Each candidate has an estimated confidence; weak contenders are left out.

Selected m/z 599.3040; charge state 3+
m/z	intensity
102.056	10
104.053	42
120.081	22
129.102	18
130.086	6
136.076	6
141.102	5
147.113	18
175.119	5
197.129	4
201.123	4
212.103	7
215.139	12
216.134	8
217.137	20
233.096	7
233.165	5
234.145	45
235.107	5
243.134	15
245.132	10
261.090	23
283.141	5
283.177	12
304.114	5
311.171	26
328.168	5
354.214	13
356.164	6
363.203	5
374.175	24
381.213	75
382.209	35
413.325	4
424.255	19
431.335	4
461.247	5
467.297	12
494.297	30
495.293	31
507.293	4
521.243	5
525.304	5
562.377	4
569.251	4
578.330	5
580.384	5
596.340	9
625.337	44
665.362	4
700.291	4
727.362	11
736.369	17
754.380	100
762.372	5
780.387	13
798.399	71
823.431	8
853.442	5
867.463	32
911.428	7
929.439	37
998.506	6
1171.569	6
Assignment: APGGVITSDMIEMIFSK
Probability: 0.98
Formula: C79H130N18O25S2; Theoretical neutral mass: 1794.8896 Da; Precursor mass error: +0.3 ppm
Matched peaks: 102.056 = immonium E; 104.053 = immonium M; 120.081 = immonium F; 129.102 = y_1-H2O; 130.086 = y_1-NH3; 141.102 = a_2; 147.113 = y_1; 197.129 = int(IT-H2O); 212.103 = int(PGG); 215.139 = int(IT); 216.134 = y_2-H2O; 217.137 = int(MI-CO); 233.096 = int(EM-CO); 234.145 = y_2; 235.107 = int(FS); 243.134 = int(IE); 245.132 = int(MI); 261.090 = int(EM); 283.141 = b_4; 304.114 = int(TSD); 311.171 = int(PGGV); 354.214 = a_5; 356.164 = int(MIE-H2O); 363.203 = y_3-H2O; 374.175 = int(MIE); 381.213 = y_3; 382.209 = b_5; 424.255 = int(PGGVI); 467.297 = a_6; 494.297 = y_4; 495.293 = b_6; 521.243 = int(EMIF); 525.304 = int(PGGVIT); 578.330 = b_7-H2O; 596.340 = b_7; 625.337 = y_5; 665.362 = b_8-H2O; 736.369 = y_6-H2O; 754.380 = y_6; 780.387 = b_9-H2O; 798.399 = b_9; 867.463 = y_7; 911.428 = b_10-H2O; 929.439 = b_10; 998.506 = y_8; 1171.569 = b_12

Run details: Organism(s): Homo sapiens. The sample: material: bladder tissue; method: LC-MS/MS, Q Exactive HF. Ions fragmented via HCD.